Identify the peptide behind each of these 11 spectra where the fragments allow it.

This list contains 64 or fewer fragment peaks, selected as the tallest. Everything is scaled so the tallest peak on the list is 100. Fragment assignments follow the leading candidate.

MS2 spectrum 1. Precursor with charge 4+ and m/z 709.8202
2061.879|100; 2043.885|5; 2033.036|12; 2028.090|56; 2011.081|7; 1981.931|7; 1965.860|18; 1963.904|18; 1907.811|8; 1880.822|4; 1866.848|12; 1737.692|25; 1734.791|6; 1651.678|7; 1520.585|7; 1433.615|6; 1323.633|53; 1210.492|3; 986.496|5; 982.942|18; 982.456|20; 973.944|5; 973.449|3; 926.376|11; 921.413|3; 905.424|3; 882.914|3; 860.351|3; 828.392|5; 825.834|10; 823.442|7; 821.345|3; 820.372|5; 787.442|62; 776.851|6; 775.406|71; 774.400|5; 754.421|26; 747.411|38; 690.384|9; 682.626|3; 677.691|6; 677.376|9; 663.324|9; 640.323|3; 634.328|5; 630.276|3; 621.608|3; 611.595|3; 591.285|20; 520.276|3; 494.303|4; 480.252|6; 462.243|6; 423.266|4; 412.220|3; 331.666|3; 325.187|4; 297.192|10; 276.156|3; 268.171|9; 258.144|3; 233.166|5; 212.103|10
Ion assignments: y3 +LER(+6) 423.266; y4 +A 494.303; y6 +PY 754.421; y7 +S(ph) 921.413; y11^2+ 630.276; y13 +SS 1433.615; y15^2+ +GC(cam) 825.834; y16 +S 1737.692; y18 +GL 1907.811; y20 +PG 2061.879; b4 462.243; b5 +E 591.285; b6^2+ +A 331.666; b7 +L 775.406; b10 +PGG 986.496; y7-H3PO4 823.442; y7-H3PO4^2+ 412.220; y15-H3PO4^2+ 776.851; y16-H3PO4^2+ 820.372; y16-H2O^2+ 860.351; y18-H3PO4^2+ 905.424; y19-H3PO4 1866.848; y20-H3PO4 1963.904; y20-H2O 2043.885; y20-H3PO4^2+ 982.456; a7 747.411; internal-PGG 212.103; internal-GLS 258.144; internal-LPGG 325.187
Putative peptide: R(+6)SPDEALPGGLSGC(cam)SSGSGHS(ph)PYALER(+6)
How sure: 0.90
Error: -6.0 ppm
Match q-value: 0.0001
Protein match: Protein PRRC2B (PRRC2B, Q5JSZ5)
Neutral mass: 2835.252 Da

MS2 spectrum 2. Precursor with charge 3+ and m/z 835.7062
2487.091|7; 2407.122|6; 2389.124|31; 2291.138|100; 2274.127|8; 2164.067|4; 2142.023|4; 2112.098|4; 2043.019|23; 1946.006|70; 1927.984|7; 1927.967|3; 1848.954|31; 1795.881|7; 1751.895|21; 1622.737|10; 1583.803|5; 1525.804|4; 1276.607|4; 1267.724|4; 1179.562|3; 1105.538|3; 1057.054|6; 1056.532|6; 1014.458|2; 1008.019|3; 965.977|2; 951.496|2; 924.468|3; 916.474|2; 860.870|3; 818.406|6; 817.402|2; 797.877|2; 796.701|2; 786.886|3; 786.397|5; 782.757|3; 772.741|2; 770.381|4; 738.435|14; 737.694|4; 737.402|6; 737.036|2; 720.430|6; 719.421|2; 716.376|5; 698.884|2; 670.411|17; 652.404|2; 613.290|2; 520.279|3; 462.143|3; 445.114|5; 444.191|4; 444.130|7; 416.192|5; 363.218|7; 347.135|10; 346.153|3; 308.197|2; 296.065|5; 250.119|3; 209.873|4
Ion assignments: y3 +PDK(+4) 363.218; y6 +PPL 670.411; y12 1267.724; y13^2+ +E 698.884; y14 +E 1525.804; y16 +PE 1751.895; y17 +P 1848.954; y18 +P 1946.006; y20^2+ +PS(ph) 1105.538; b2 +QS(ph) 296.065; y6-H2O 652.404; y17-NH3^2+ 916.474; y18-H2O 1927.984; y19-H3PO4^2+ 1008.019; y20-H3PO4 2112.098; b4-H3PO4 462.143; internal-PPL 308.197; internal-PPLPD 520.279
Putative peptide: QS(ph)PS(ph)PPPEEESR(+6)GPGHPPLPDK(+4)
How sure: 0.90
Error: -2.1 ppm
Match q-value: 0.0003
Protein match: 3',5'-cyclic-AMP phosphodiesterase 4A (PDE4A, P27815)
Neutral mass: 2504.097 Da

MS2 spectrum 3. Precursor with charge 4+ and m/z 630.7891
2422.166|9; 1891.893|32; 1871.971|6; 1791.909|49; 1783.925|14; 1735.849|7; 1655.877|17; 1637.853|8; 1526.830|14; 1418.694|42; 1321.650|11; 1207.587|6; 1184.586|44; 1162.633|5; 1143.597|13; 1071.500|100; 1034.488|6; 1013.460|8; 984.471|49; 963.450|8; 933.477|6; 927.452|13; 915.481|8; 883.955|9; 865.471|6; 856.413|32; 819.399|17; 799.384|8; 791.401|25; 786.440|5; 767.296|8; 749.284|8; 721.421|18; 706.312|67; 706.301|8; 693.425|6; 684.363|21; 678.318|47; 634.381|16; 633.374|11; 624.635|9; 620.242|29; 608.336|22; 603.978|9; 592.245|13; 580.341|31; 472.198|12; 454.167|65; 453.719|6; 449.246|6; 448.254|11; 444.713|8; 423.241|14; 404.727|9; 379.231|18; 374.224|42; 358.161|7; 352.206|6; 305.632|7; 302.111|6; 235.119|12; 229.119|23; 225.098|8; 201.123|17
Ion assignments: y3 +PMK(+4) 379.231; b2 +HS 225.098; b4 +DN 454.167; b7 +PSE 767.296; y4-H3PO4 448.254; y11-H2O 1321.650; y14-H3PO4 1526.830; y15-H3PO4 1655.877; y15-H2O 1735.849; y17-H3PO4 1871.971; b6-H2O 620.242; b7-H2O 749.284; b13-NH3^2+ 706.301
Putative peptide: HSDNPSEEGEVK(+4)DDGLEK(+4)S(ph)PMK(+4)
How sure: 0.90
Error: -0.1 ppm
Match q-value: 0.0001
Protein match: Chromodomain-helicase-DNA-binding protein 2 (CHD2, O14647)
Neutral mass: 2519.127 Da

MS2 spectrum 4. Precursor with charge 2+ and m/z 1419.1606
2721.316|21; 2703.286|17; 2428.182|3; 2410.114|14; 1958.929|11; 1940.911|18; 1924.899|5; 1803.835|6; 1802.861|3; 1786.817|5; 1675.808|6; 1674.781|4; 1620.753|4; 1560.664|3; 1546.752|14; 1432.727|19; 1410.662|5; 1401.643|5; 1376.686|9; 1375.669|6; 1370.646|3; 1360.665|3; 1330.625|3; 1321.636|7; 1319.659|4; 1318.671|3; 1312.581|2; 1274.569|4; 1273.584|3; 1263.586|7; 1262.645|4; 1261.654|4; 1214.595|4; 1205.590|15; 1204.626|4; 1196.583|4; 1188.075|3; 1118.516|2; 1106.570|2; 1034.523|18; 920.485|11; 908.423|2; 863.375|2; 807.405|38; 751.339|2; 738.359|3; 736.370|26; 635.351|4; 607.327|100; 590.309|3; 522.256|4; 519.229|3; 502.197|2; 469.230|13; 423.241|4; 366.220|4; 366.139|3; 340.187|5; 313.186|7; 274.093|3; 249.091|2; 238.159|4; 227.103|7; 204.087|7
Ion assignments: y2 +GR(+6) 238.159; y4 +GA 366.220; y5 +G 423.241; y7 +PS 607.327; y8 +E 736.370; y9 +A 807.405; y10 +I 920.485; y11 +N 1034.523; y13 +GL 1204.626; y14 +G 1261.654; y15 +G 1318.671; y17 +GG 1432.727; y18 +N 1546.752; y20 +QQ 1802.861; b3 +QAL 313.186; y7-NH3 590.309; y22-H3PO4 1958.929; y25-H2O 2410.114; b5-NH3 522.256; b6-NH3 635.351; parent-NH3^2+ 1410.662; internal-PE 227.103; internal-LPE 340.187; internal-PELE 469.230
Putative peptide: QALPELES(ph)SQQNGGGGGLNIAEPSGGAGR(+6)
How sure: 0.50
Not ruled out: QALPELESS(ph)QQNGGGGGLNIAEPSGGAGR(+6) (0.45)
Protein match: Protein TASOR (TASOR, Q9UK61)
Neutral mass: 2836.307 Da

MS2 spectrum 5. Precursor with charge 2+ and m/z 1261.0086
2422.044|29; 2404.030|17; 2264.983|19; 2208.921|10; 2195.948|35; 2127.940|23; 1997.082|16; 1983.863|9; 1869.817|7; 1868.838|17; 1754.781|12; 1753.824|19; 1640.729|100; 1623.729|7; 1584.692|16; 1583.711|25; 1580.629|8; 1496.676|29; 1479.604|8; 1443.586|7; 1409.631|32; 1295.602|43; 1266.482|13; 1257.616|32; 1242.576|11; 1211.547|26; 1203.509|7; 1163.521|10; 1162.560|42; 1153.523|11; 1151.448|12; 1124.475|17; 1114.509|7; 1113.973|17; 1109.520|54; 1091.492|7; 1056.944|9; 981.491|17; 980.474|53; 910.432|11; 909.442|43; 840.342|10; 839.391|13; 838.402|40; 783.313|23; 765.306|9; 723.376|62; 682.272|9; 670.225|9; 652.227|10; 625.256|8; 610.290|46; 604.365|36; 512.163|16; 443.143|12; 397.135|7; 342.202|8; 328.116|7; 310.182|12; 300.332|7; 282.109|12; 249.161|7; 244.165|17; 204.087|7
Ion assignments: y2 +ER(+6) 310.182; y5 +GNE 610.290; y6 +L 723.376; y7 +D 838.402; y8 +A 909.442; y9 +A 980.474; y10 +E 1109.520; y11 +W 1295.602; y12 +N 1409.631; y13 +S 1496.676; y14 +S 1583.711; y15 +G 1640.729; y16 +L 1753.824; y17 +D 1868.838; y18 +D 1983.863; y20 +PD 2195.948; y21-H3PO4 2264.983; b8-H3PO4 783.313; b9-H3PO4 840.342; internal-PDD 328.116; internal-PDDD 443.143
Putative peptide: SAS(ph)PDDDLGSSNWEAADLGNEER(+6)
How sure: 0.80
Not ruled out: S(ph)ASPDDDLGSSNWEAADLGNEER(+6) (0.20)
Protein match: Small acidic protein (SMAP, O00193)
Neutral mass: 2520.003 Da

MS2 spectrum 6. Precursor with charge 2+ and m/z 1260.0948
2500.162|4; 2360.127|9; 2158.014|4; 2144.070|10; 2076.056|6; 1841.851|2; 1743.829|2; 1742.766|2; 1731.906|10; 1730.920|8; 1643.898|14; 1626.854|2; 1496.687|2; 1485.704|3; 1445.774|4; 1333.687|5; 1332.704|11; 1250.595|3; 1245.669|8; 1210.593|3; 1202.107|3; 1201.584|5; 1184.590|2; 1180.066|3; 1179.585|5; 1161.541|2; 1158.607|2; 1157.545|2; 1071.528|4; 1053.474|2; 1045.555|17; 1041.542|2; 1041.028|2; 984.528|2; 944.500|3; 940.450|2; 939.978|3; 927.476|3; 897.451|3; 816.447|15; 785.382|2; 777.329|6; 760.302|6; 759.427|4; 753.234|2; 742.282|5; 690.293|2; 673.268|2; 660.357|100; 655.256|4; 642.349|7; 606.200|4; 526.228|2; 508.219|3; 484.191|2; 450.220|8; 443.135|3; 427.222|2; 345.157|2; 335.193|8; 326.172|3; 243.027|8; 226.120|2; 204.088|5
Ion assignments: y3 +TSK 335.193; y4 +D 450.220; y6 +PL 660.357; y7 +V 759.427; y8 +G 816.447; y9 +Q 944.500; y10 +T 1045.555; y12 +SI 1245.669; y13 +S 1332.704; y14 +L 1445.774; y16 +PT 1643.898; y17 +S 1730.920; y20 +PTM(ox) 2076.056; b3 +QFS(ph) 443.135; y6-H2O 642.349; y9-NH3 927.476; y16-NH3 1626.854; b3-H3PO4 345.157; b6-H3PO4 690.293; b7-H3PO4 777.329; parent-H2O^2+ 1250.595; internal-PLD 326.172; internal-PLDT 427.222
Putative peptide: QFS(ph)PTM(ox)SPTLSSITQGVPLDTSK selected as M+1
How sure: 0.99
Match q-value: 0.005
Protein match: CREB-regulated transcription coactivator 2 (CRTC2, Q53ET0)
Neutral mass: 2518.175 Da (M+1 peak)

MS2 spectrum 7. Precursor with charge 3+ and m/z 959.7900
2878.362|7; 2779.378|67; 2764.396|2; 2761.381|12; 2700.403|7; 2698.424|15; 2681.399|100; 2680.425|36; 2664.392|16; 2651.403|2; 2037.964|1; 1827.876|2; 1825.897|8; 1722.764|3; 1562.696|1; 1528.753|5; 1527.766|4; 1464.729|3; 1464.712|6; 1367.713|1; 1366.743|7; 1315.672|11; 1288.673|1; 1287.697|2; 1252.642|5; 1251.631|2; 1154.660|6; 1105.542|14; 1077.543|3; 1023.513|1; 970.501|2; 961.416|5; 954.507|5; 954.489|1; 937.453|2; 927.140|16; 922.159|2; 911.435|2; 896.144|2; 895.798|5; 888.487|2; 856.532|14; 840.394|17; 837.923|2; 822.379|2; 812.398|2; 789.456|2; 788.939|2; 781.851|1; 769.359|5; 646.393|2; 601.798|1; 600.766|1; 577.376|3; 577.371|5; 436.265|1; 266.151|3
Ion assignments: y4 577.371; y7 +PLS(ph) 954.507; y13 1562.696; y13^2+ 781.851; y18 2037.964; b6 769.359; b7 +A 840.394; b8 +P 937.453; b10 +PA 1105.542; b11^2+ +P 601.798; b12 +L 1315.672; b14 +PD 1527.766; y5-H3PO4 646.393; y7-H3PO4 856.532; y11-H3PO4 1252.642; y13-H3PO4 1464.712; y15-H3PO4^2+ 837.923; y18-H3PO4^2+ 970.501; y23-H3PO4^2+ 1251.631; b7-H2O 822.379; b18-H3PO4 1825.897; a7 812.398; a10 1077.543; parent-H3PO4^3+ 927.140; internal-APP 266.151
Putative peptide: R(+6)DFTNEAPPAPLPDASAS(ph)PLS(ph)PHR(+6)R(+6)
How sure: 0.90
Not ruled out: R(+6)DFTNEAPPAPLPDAS(ph)ASPLS(ph)PHR(+6)R(+6) (0.05)
Error: -0.8 ppm
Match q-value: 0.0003
Protein match: Myosin phosphatase Rho-interacting protein (MPRIP, Q6WCQ1)
Neutral mass: 2876.348 Da

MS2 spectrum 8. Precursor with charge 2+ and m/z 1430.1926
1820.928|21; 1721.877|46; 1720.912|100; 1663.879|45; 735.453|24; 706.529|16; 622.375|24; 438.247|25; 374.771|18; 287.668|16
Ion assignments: y4 438.247; y6 +LA 622.375; y7 +I 735.453; y15 1663.879; y16 +G 1720.912
Putative peptide: GLSAGSLSES(ph)AVGPVEAC(cam)C(cam)LVILAAESK(+4)
How sure: 0.15
Not ruled out: GLSAGS(ph)LSESAVGPVEAC(cam)C(cam)LVILAAESK(+4) (0.15); GLSAGSLS(ph)ESAVGPVEAC(cam)C(cam)LVILAAESK(+4) (0.15); GLS(ph)AGSLSESAVGPVEAC(cam)C(cam)LVILAAESK(+4) (0.15)
Neutral mass: 2858.371 Da

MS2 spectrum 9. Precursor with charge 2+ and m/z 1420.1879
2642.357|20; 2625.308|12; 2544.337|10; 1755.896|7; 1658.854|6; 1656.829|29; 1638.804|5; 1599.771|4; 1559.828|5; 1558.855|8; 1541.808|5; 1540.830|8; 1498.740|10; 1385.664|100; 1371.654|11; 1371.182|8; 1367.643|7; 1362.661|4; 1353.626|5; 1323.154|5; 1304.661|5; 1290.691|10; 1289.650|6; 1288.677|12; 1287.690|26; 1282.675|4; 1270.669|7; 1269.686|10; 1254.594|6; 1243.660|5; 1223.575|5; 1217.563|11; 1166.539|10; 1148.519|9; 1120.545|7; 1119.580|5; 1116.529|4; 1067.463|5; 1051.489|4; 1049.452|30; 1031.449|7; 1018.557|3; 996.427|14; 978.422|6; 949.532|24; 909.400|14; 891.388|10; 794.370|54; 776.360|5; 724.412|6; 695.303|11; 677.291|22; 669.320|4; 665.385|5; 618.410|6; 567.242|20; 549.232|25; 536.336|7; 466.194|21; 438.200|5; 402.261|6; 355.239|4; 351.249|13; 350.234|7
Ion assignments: y3 +QAK(+4) 350.234; y5 +SV 536.336; y7 +ST 724.412; y9 +PQ 949.532; y10 +S(ph) 1116.529; y11 +T 1217.563; y13 +PA 1385.664; y14 +L 1498.740; y15 +T 1599.771; y16 +G 1656.829; y17 +V 1755.896; y10-H3PO4 1018.557; y11-H3PO4 1119.580; y13-H3PO4 1287.690; y13-H2O 1367.643; y16-H3PO4 1558.855; y16-H2O 1638.804; y25-NH3^2+ 1254.594; b5-NH3 466.194; b6-NH3 567.242; b7-NH3 695.303; b8-NH3 794.370; b9-NH3 909.400; b10-NH3 996.427; b11-NH3 1067.463; b12-NH3 1166.539; b13-NH3 1223.575; parent-H3PO4^2+ 1371.182
Putative peptide: QEGPATQVDSAVGTLPATS(ph)PQSTSVQAK(+4)
How sure: 0.90
Error: +0.9 ppm
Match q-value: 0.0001
Protein match: Isoform 6 of Treacle protein (TCOF1, Q13428-6)
Neutral mass: 2838.361 Da

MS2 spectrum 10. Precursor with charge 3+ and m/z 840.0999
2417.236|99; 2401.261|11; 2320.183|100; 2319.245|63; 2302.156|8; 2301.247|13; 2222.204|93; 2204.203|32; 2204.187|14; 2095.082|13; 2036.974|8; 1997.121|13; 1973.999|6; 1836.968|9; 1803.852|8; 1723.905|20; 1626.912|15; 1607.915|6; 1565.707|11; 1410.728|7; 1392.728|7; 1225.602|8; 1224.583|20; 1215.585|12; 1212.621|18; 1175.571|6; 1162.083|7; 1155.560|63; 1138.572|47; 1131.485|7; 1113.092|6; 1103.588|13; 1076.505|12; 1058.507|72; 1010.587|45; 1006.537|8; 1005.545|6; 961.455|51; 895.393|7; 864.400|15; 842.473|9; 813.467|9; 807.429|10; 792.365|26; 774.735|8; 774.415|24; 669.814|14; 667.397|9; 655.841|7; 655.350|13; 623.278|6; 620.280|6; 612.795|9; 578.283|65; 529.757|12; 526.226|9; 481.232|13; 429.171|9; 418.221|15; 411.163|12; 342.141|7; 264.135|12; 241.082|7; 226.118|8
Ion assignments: no ion series assigned
Putative peptide: not identified
Neutral mass: 2517.278 Da

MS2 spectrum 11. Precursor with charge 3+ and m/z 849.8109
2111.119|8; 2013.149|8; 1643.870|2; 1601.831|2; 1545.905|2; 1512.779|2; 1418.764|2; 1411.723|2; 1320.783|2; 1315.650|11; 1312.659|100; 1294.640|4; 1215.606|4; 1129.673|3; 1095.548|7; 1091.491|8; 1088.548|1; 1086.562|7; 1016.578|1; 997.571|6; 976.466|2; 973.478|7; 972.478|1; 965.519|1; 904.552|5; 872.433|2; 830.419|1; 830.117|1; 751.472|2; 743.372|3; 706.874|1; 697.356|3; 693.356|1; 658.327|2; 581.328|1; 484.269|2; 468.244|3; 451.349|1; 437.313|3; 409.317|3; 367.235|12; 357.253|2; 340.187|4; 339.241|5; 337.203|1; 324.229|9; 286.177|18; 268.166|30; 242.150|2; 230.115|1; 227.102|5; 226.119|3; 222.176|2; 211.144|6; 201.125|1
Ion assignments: y4 451.349; y9 1095.548; y12 +PLL 1418.764; y14 +PQ 1643.870; y18 2111.119; b2 +LP 211.144; b3 +L 324.229; b4 +L 437.313; b8 904.552; b10 +PQ 1129.673; y9-H3PO4 997.571; y12-H3PO4 1320.783; y14-H3PO4 1545.905; y18-H3PO4 2013.149; a4 409.317
Putative peptide: LPLLPELQPQPLLPQHDS(ph)PAK(+4)K(+4)
How sure: 0.90
Error: -0.2 ppm
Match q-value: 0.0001
Protein match: Pantothenate kinase 1 (PANK1, Q8TE04)
Neutral mass: 2546.411 Da

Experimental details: The sample comes from Homo sapiens. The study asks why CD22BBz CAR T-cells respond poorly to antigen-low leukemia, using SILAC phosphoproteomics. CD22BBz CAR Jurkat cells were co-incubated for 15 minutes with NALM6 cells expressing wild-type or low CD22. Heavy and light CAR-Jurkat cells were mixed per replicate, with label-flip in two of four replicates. The protein sample was treated with trypsin for digestion. Analysis was carried out on Q Exactive HF-X. Peaks come from MaxQuant's processed lists, in which most multiply charged fragments are given as 1+.